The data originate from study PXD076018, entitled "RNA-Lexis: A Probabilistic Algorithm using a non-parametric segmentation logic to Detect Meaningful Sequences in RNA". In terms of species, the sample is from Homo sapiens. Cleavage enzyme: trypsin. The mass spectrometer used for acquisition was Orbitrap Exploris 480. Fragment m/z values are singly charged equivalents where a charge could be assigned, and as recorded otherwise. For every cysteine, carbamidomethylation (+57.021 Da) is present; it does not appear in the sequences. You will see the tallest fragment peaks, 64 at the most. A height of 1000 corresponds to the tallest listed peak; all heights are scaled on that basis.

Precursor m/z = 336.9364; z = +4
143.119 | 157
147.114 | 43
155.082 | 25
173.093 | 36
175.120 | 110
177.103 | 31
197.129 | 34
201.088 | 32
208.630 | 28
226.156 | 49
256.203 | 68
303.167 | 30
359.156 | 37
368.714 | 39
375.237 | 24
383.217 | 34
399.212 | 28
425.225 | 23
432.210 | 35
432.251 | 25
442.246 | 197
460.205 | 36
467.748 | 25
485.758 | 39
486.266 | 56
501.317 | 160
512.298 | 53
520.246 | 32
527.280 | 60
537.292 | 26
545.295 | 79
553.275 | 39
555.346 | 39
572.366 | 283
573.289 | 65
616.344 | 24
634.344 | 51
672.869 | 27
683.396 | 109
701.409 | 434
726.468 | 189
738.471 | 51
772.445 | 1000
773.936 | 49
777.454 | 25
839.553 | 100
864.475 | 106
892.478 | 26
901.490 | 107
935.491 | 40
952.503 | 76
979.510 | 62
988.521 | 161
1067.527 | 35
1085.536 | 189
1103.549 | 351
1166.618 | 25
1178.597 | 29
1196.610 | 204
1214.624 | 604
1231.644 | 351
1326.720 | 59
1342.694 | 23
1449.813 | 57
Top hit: LKDSEAELQRR
Posterior probability: 99%
Monoisotopic mass: 1343.7157 Da
Intensity explained: 60%
Cleavages seen: 8 of 10
Species: Homo sapiens
Observed mass: 1343.716 Da
Order taken from the database: L8-R10
Identified fragments:
173.093 → internal EA-28
175.120 → y1
201.088 → internal EA
460.205 → internal KDSE
485.758 → y8-18^2
545.295 → a5
572.366 → y4
573.289 → b5
672.869 → prec^2
683.396 → y5-18
701.409 → y5
772.445 → y6
901.490 → y7
988.521 → y8
1085.536 → y9-18
1103.549 → y9
1214.624 → y10-17
1231.644 → y10